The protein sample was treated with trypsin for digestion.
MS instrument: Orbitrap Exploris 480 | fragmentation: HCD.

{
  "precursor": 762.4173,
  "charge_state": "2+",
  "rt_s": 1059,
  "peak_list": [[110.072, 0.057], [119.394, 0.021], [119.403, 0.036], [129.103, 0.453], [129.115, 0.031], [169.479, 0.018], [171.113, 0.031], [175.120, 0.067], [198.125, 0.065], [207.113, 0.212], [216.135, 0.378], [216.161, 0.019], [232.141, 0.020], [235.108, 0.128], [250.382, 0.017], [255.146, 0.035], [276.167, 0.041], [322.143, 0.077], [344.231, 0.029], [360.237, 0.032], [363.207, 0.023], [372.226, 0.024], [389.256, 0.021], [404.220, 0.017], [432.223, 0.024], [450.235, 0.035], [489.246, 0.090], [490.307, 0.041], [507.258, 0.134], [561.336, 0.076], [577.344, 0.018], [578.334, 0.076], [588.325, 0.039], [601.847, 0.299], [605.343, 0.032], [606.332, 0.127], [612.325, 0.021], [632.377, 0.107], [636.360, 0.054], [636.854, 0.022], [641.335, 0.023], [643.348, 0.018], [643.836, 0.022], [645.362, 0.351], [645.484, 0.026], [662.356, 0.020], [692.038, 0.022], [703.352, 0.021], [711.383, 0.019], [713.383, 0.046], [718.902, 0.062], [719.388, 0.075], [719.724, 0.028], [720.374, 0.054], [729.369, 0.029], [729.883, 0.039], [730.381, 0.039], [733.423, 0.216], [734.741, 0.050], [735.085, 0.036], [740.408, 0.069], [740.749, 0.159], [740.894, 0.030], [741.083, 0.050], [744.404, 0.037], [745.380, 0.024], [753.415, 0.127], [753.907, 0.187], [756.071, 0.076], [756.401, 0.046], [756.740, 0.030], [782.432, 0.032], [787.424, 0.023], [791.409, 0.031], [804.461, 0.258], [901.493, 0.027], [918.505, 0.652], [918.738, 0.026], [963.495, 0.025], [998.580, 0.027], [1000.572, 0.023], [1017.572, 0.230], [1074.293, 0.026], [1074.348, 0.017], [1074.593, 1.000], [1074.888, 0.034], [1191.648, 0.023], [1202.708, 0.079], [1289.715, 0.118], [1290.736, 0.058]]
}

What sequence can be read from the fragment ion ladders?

The precursor is at m/z 762.4173, its charge is 2+, and its neutral mass is 1522.820 Da.

We read the y series from the C-terminus, starting from water plus a proton (19.018):
y1 175.120: +156.102 = R
y2 276.167: +101.047 = T
y3 389.256: +113.089 = L/I
y4 490.307: +101.051 = T
y5 561.336: +71.029 = A
y6 632.377: +71.041 = A
y7 733.423: +101.046 = T
y8 804.461: +71.038 = A
y9 918.505: +114.044 = N
y10 1017.572: +99.067 = V
y11 1074.593: +57.021 = G
y12 1202.708: +128.115 = K
Subtract the last y ion from the whole peptide (MH+): 321.12 = an unread stretch

Starting from a proton (1.007), the b series reads from the N-terminus:
b2 235.108: +234.101 = a mass that would fit A + Y, or F + S, or H + P
b3 322.143: +87.035 = S
b4 450.235: +128.092 = K
b5 507.258: +57.023 = G
b6 606.332: +99.074 = V
b7 720.374: +114.042 = N
b8 791.409: +71.035 = A
b10 963.495: +172.086 = a mass that would fit A + T

Combined: [gap 234.101]SKGVNATAATLTR. These steps give only the mass of each gap. L stands for leucine or isoleucine, which have the same mass.

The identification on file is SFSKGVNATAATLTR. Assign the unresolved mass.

SF accounts for the 234.101 gap (calc. 234.100).
Calculated mass 1522.810 Da; observed 1522.820 Da.

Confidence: confident
Peak labels: 129.115 immonium R | 175.120 y(1) | 198.125 SK-18 internal | 207.113 a(2) | 216.135 SK internal | 235.108 b(2) | 276.167 y(2) | 322.143 b(3) | 363.207 FSK internal | 372.226 y(3)-17 | 389.256 y(3) | 432.223 b(4)-18 | 450.235 b(4) | 489.246 b(5)-18 | 490.307 y(4) | 507.258 b(5) | 561.336 y(5) | 578.334 a(6) | 588.325 b(6)-18 | 601.847 y(12)^2 | 606.332 b(6) | 632.377 y(6) | 636.360 y(13)-18^2 | 636.854 y(13)-17^2 | 645.362 y(13)^2 | 703.352 b(7)-17 | 718.902 y(14)^2 | 720.374 b(7) | 733.423 y(7) | 753.415 precursor-18^2 | 753.907 precursor-17^2 | 787.424 y(8)-17 | 791.409 b(8) | 804.461 y(8) | 901.493 y(9)-17 | 918.505 y(9) | 963.495 b(10) | 1017.572 y(10) | 1074.593 y(11) | 1202.708 y(12) | 1289.715 y(13)